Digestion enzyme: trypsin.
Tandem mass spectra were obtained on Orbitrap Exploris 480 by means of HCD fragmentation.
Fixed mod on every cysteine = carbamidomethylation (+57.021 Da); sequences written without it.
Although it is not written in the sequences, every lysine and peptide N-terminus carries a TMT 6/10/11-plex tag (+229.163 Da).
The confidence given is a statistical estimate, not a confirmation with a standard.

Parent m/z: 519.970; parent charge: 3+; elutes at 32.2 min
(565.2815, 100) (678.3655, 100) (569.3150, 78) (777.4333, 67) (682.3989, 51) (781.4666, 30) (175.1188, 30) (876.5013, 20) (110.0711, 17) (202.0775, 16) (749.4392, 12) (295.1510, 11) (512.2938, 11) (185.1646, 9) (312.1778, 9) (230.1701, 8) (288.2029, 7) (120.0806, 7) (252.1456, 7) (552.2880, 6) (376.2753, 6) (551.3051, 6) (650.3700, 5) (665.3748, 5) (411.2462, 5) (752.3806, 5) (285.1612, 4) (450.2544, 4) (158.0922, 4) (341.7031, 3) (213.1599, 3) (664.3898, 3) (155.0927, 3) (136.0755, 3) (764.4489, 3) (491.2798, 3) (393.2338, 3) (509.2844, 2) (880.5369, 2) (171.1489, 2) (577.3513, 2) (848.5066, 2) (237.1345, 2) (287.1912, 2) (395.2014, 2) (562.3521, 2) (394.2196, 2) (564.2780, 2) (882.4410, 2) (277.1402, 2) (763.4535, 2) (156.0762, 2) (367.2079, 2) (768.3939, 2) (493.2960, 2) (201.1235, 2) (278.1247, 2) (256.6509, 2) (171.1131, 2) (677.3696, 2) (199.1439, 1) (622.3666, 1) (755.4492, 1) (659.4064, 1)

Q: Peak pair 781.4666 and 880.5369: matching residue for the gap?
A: The gap comes to 99.0703. The residue that fits is valine (V), residue mass 99.0684.

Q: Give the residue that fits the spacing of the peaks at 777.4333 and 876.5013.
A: Here the gap is 99.0680, a match for valine (V) with its residue mass of 99.0684.

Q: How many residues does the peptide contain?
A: Number of residues: 12.

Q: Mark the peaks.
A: 565.2815: b3; 678.3655: b4; 569.3150: y5; 777.4333: b5; 682.3989: y6; 781.4666: y7; 175.1188: y1; 876.5013: b6; 110.0711: imm. H; 749.4392: a5; 295.1510: y2-NH3; 512.2938: y4; 185.1646: int. LV-CO; 312.1778: y2; 230.1701: intact tag; 552.2880: y5-NH3; 551.3051: y5-H2O; 650.3700: a4; 665.3748: y6-NH3; 411.2462: y3; 285.1612: y5 2+; 450.2544: b2; 158.0922: y1-NH3; 341.7031: y6 2+; 213.1599: int. LV; 664.3898: y6-H2O; 136.0755: imm. Y; 393.2338: y3-H2O; 880.5369: y8; 171.1489: int. VV-CO; 848.5066: a6; 237.1345: int. VH; 287.1912: b1; 395.2014: int. GTVH; 394.2196: y3-NH3; 763.4535: y7-H2O; 201.1235: int. TV; 256.6509: y4 2+; 171.1131: int. IG; 199.1439: int. VV

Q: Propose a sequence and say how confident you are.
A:
1. GYDLVVIGTVHR (very strong, 99%)